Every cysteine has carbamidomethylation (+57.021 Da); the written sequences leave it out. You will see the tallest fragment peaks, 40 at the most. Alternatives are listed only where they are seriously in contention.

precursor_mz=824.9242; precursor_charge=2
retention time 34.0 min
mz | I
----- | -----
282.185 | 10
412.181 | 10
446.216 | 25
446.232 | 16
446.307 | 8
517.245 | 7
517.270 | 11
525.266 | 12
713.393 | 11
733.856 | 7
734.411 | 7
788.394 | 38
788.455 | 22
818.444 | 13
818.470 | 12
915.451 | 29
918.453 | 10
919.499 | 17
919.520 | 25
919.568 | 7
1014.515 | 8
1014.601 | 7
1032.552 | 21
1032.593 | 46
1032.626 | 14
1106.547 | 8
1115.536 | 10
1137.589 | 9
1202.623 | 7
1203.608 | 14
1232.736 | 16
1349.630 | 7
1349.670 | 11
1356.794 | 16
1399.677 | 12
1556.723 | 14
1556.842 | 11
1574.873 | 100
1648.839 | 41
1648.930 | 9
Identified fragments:
446.232,y4+
517.270,y5+
713.393,y7+
915.451,y9+
1014.515,y10+
1115.536,y11+
1202.623,y12+
1349.670,y13+
734.411,b7+
1203.608,b12+
282.185,b3-H2O+
918.453,b9-H2O+
Possible sequences:
1. LSVFSTVDSPVAPSDK (0.90)
PTMs: none | Monoisotopic mass: 1647.8356 Da | Explained intensity: 21% | Cleavages seen: 8 of 15 | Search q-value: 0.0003 | Source protein: Presequence protease, mitochondrial (Pitrm1, Q8K411) | Taxon: Mus musculus

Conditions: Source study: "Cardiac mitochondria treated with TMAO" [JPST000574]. Source species: Mus musculus. Recorded for this sample: run type: fraction series; material: cardiac mitochondria; extract: SDS-PAGE in-gel tryptic digest. The digest was prepared with trypsin. The spectra were recorded on TripleTOF 5600.